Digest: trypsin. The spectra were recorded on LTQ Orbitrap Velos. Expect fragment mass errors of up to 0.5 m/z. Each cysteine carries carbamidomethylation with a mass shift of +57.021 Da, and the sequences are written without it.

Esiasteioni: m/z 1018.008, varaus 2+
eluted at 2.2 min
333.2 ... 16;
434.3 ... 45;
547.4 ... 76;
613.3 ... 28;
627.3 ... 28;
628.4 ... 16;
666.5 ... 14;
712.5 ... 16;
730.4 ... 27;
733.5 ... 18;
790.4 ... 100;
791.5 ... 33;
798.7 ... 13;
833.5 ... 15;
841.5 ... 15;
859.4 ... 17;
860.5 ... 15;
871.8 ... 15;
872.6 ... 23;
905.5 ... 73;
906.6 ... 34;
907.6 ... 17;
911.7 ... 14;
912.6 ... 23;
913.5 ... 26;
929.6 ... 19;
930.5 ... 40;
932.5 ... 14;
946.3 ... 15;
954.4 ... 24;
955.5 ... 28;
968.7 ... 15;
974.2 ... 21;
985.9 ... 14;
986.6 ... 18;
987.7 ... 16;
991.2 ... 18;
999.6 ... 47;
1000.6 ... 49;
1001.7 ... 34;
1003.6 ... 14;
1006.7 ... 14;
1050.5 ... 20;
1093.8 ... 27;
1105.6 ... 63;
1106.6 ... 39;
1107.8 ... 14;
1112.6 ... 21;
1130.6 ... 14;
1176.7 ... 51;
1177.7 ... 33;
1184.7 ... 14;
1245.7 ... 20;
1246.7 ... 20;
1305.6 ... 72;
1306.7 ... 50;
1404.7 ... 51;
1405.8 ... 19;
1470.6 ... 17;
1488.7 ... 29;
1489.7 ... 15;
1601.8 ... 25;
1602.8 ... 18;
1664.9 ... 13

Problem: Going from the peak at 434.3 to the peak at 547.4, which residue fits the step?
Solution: The residue mass of leucine or isoleucine (L/I) is 113.1, which matches the gap of 113.1.

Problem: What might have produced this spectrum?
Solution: ELQLM(+15.99)VEASLDGWLTTGR, 0.99

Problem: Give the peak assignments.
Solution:
  333.2 y3
  434.3 y4
  547.4 y5
  733.5 y6
  790.4 y7
  905.5 y8
  1105.6 y10
  1176.7 y11
  1305.6 y12
  1404.7 y13
  1664.9 y15
  730.4 b6
  859.4 b7
  930.5 b8
  1130.6 b10
  1245.7 b11
  1488.7 b13
  1601.8 b14
  613.3 b5-H2O
  712.5 b6-H2O
  841.5 b7-H2O
  912.6 b8-H2O
  913.5 b8-NH3
  1112.6 b10-H2O
  791.5 y7 M+1
  906.6 y8 M+1
  1106.6 y10 M+1
  1177.7 y11 M+1
  1306.7 y12 M+1
  1405.8 y13 M+1
  1489.7 b13 M+1
  1602.8 b14 M+1